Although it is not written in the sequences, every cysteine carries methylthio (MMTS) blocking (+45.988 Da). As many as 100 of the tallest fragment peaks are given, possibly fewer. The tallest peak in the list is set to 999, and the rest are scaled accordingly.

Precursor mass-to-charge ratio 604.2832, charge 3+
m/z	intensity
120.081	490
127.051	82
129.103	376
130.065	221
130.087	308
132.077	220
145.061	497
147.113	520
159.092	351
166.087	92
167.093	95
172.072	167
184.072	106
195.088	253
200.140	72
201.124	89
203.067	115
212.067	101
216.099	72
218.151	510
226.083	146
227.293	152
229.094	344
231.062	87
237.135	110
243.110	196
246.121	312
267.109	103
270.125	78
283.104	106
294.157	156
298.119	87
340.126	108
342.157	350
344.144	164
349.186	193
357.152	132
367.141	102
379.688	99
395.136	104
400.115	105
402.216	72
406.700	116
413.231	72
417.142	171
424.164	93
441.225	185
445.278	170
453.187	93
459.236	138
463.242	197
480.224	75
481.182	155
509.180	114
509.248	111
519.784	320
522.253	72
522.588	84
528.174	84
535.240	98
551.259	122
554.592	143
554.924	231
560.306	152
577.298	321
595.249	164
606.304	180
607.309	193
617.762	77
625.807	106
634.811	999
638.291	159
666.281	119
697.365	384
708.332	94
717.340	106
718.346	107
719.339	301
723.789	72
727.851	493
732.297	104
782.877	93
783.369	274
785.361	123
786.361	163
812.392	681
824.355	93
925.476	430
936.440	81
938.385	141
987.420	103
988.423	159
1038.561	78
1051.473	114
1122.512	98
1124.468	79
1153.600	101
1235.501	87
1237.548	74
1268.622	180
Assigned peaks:
y1 147.113
y2 218.151
y4 445.278
y5 560.306
y6 697.365
y6++ 349.186
y7 812.392
y7++ 406.700
y8 925.476
y8++ 463.242
y9 1038.561
y9++ 519.784
y10++ 577.298
y11 1268.622
y11++ 634.811
y12++ 727.851
b3 229.094
b4 357.152
y1-H2O 129.103
y1-NH3 130.087
y2-H2O 200.140
y2-NH3 201.124
y11-H2O++ 625.807
y12-NH3++ 719.339
y13-H2O++ 782.877
y13-NH3++ 783.369
b3-NH3 212.067
b4-NH3 340.126
b11-NH3++ 617.762
b13-NH3++ 732.297
b15-NH3++ 824.355
int GN 172.072
int DD-CO 203.067
int DD 231.062
int NQ 243.110
int DDL 344.144
int WDD 417.142
int HDNI 480.224
Imm-W 159.092
Top candidate: GGNQWDDLLDHDNIAK (near certain)
Modified residues: none
Elemental formula: C77H115N23O28
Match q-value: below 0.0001
Stretches of unproven order: G1-N3, N13-I14

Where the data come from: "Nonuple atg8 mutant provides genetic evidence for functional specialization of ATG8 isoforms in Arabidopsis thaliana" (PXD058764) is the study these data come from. Sample from Arabidopsis thaliana. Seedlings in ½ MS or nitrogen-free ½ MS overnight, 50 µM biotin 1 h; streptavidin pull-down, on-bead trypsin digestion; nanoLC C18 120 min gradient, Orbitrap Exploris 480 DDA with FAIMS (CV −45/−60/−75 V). Conditions of this sample: strain: Col-0; material: seedlings, 7-day-old; extract: streptavidin pull-down of biotinylated proteins, on-bead trypsin digest. Protease used: trypsin. The spectra come from Orbitrap Exploris 480, and fragmentation was by HCD.